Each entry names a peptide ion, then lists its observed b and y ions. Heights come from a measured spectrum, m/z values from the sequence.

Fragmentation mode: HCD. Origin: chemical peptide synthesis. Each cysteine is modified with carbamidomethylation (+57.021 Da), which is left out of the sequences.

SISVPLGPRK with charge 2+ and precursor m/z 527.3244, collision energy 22
201.1234 29 b2
427.2664 29 y8++
667.4250 100 y6
853.5254 43 y8

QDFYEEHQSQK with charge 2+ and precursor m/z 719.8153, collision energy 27
147.1128 30 y1
244.0928 63 b2
275.1714 11 y2
362.2034 49 y3
391.1612 53 b3
443.2067 10 y7++
490.2620 41 y4
524.7383 27 y8++
554.2245 8 b4
582.7333 2 b9++
598.2725 100 y9++
627.3209 60 y5
646.7626 10 b10++
655.7860 27 y10++
683.2672 5 b5
756.3635 67 y6
812.3098 3 b6
885.4061 88 y7
949.3687 15 b7
1048.4694 72 y8
1077.4272 11 b8
1164.4592 9 b9
1195.5378 56 y9
1292.5178 8 b10
1310.5648 12 y10

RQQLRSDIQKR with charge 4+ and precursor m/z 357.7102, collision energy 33
175.1190 18 y1
272.6819 2 y4++
285.1670 4 b2
303.2139 15 y2
333.1894 2 b8+++
341.7090 5 b5++
385.2250 3 b6++
413.2256 5 b3
431.2725 14 y3
442.7385 100 b7++
451.7620 4 y7++
499.2805 3 b8++
508.3040 4 y8++
526.3096 2 b4
544.3566 1 y4

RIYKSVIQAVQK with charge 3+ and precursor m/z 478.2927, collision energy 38
147.1128 54 y1
270.1924 26 b2
275.1714 42 y2
324.6950 38 b5++
374.2398 44 y3
430.7713 4 b7++
433.2558 60 b3
445.2769 50 y4
494.8005 4 b8++
530.3191 7 b9++
561.3508 100 b4
573.3355 39 y5
648.3828 38 b5
686.4196 39 y6
747.4512 40 b6
785.4880 6 y7
860.5353 8 b7
872.5200 7 y8
988.5938 5 b8
1059.6310 5 b9

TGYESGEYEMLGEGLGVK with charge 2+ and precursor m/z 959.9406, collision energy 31
147.1128 24 y1
159.0764 13 b2
246.1812 6 y2
303.2027 38 y3
322.1397 56 b3
416.2867 13 y4
451.1823 21 b4
473.3082 62 y5
538.2144 9 b5
595.2358 7 b6
602.3508 17 y6
659.3723 100 y7
724.2784 11 b7
772.4564 54 y8
887.3417 5 b8
903.4968 56 y9
1016.3843 4 b9
1032.5394 57 y10
1147.4248 4 b10
1195.6028 70 y11
1324.6454 18 y12
1381.6667 55 y13
1468.6989 66 y14
1597.7415 19 y15